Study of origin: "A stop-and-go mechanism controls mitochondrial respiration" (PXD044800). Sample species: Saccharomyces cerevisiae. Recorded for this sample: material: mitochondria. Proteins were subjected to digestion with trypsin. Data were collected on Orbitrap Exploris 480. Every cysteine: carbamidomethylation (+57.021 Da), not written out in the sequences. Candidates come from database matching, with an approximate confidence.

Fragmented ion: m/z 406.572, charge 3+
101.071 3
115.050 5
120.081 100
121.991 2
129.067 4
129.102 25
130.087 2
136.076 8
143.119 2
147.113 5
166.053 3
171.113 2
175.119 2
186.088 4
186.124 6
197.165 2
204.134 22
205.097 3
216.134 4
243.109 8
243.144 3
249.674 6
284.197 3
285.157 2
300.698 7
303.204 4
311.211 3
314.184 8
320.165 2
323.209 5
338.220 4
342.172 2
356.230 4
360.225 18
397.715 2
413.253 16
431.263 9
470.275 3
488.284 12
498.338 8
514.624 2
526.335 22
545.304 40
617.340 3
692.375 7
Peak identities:
ion	m/z
y1 +K	147.113
y2 +G	204.134
y3 +V	303.204
y4 +G	360.225
y5 +A	431.263
y5 2+	216.134
y6 +G	488.284
y7 +G	545.304
y8 +F	692.375
b2 +GG	115.050
b3 +K	243.144
b4 +I	356.230
b5 +G	413.253
b6 +L	526.335
y1-H2O	129.102
y1-NH3	130.087
y2-H2O	186.124
b4-H2O	338.220
a6	498.338
GA-CO internal	101.071
GA internal	129.067
IG-CO internal	143.119
IG internal	171.113
GGA internal	186.088
FG internal	205.097
GGAG internal	243.109
IGL internal	284.197
GAGV internal	285.157
Imm-F	120.081
Match: GGKIGLFGGAGVGK
Conf.: confident
Also possible: n/a
Formula: C55H92N16O15; Explained intensity: 86%; Bond coverage: 12 of 13; Organism: Saccharomyces cerevisiae